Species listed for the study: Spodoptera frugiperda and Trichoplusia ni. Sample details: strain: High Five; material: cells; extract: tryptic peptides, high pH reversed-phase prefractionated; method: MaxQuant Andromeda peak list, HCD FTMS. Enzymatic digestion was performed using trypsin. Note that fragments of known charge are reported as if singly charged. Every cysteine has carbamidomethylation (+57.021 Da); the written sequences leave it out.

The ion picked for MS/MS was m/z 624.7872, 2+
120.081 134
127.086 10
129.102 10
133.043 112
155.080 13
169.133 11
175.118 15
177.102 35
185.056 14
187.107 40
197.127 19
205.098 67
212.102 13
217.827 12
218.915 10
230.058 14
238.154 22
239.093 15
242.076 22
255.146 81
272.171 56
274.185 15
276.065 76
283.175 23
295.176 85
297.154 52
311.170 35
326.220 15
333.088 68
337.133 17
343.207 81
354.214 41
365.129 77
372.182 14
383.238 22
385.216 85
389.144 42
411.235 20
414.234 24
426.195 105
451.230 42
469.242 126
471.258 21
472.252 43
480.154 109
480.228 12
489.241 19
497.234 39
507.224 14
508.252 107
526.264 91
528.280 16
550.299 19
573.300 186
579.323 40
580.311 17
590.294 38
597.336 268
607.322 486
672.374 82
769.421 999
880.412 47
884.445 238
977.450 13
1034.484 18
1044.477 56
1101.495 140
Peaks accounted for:
120.081	immonium F
133.043	immonium C(cam)
169.133	int(PV-CO)
175.118	y1
177.102	a2
197.127	int(PV)
205.098	b2
255.146	y2-NH3
272.171	y2
276.065	int(CD)
333.088	int(GCD)
337.133	a3
343.207	y3
365.129	b3
385.216	y7^2+
472.252	y4
480.154	b4
573.300	y5
672.374	y6
769.421	y7
884.445	y8
1044.477	y9
1101.495	y10
Putative peptide: FGCDPVTEAPR [firm]
Calculated monoisotopic mass: 1247.5605 Da; Error: -0.5 ppm; Intensity explained: 57%; Bonds covered: 10 of 10; Observed mass: 1247.560 Da; Order taken from the database: none